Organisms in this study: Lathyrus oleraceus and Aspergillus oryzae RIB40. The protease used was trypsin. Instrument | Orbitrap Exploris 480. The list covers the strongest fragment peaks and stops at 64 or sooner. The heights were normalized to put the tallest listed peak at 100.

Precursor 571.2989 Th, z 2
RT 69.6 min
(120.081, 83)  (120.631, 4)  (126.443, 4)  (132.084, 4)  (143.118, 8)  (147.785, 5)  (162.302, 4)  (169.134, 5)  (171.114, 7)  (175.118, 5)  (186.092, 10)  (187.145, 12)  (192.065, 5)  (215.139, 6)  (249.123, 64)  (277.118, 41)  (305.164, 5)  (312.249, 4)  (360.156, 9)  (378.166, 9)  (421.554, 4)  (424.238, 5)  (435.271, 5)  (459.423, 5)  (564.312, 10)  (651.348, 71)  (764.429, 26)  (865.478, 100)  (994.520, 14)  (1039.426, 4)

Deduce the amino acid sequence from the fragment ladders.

The neutral mass calculated from the precursor m/z 571.2989 and charge 2+ is 1140.583 Da.

y series, C-terminal end first, starting from the mass of water plus a proton (19.018):
y1 175.118: +156.100 = R
y3 435.271: +260.153 = tentatively F + L/I, order unknown
y4 564.312: +129.041 = E
y5 651.348: +87.036 = S
y6 764.429: +113.081 = L/I
y7 865.478: +101.049 = T
y8 994.520: +129.042 = E
How far from the last y ion to MH+? 147.07 = F

The b series goes from the N-terminus, and its starting value is a proton (1.007):
b2 277.118: +276.111 = tentatively E + F, order unknown
b3 378.166: +101.048 = T

Combined: FETLSE(260.153 Da)R. These steps give only the mass of each gap. Each L may be isoleucine.

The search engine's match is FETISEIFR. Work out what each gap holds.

260.153 = IF (calculated 260.152)
Whole peptide: calculated 1140.582 Da, measured 1140.583.

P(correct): 0.99
Ions assigned:
865.478	y7+
120.081	imm. F
651.348	y5+
249.123	a2+
277.118	b2+
764.429	y6+
994.520	y8+
187.145	int TI-CO
564.312	y4+
378.166	b3+
360.156	b3-H2O+
215.139	int TI
175.118	y1+
305.164	y2-NH3+
435.271	y3+
424.238	y7-H2O++